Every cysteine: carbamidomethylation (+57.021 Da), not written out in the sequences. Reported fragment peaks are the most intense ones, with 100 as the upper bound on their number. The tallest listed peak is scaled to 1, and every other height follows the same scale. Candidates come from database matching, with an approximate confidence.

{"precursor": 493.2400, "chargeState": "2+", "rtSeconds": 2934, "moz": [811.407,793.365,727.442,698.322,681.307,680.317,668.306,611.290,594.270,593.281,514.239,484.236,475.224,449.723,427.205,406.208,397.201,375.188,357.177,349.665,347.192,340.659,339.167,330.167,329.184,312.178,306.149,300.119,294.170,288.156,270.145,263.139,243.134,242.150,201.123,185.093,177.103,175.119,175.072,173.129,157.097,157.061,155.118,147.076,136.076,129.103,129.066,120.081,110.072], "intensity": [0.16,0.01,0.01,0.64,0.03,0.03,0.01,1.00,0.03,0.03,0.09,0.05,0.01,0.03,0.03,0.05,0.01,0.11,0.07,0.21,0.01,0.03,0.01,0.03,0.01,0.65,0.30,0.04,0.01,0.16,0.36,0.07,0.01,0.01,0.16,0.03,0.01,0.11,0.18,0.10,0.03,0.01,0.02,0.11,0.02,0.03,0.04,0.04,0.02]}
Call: SSLSPSDHR (very strong)
Mods: none; Error: +3.0 ppm; Bonds covered: 8 of 8; Protein: Glycerophosphodiester phosphodiesterase domain-containing protein 5 (GDPD5, Q8WTR4); Location: 324-332; Taxon: Homo sapiens
Annotation:
* 611.290 = y5
* 312.178 = y2
* 698.322 = y6
* 270.145 = b3-H2O
* 306.149 = y5++
* 349.665 = y6++
* 175.072 = b2
* 811.407 = y7
* 201.123 = SL internal
* 288.156 = b3
* 175.119 = y1
* 375.188 = b4
* 147.076 = a2
* 173.129 = SL-CO internal
* 514.239 = y4
* 357.177 = b4-H2O
* 484.236 = p-H2O++
* 406.208 = y7++
* 300.119 = PSD internal
* 340.659 = y6-H2O++
* 593.281 = y5-H2O
* 427.205 = y3
* 157.097 = SP-CO internal
* 680.317 = y6-H2O
* 185.093 = SP internal
* 449.723 = y8++
* 110.072 = imm. H
* 157.061 = b2-H2O
* 347.192 = a4
* 397.201 = y7-H2O++
* 294.170 = y2-H2O

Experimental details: The sample originates from Homo sapiens. The spectra were recorded with HCD fragmentation.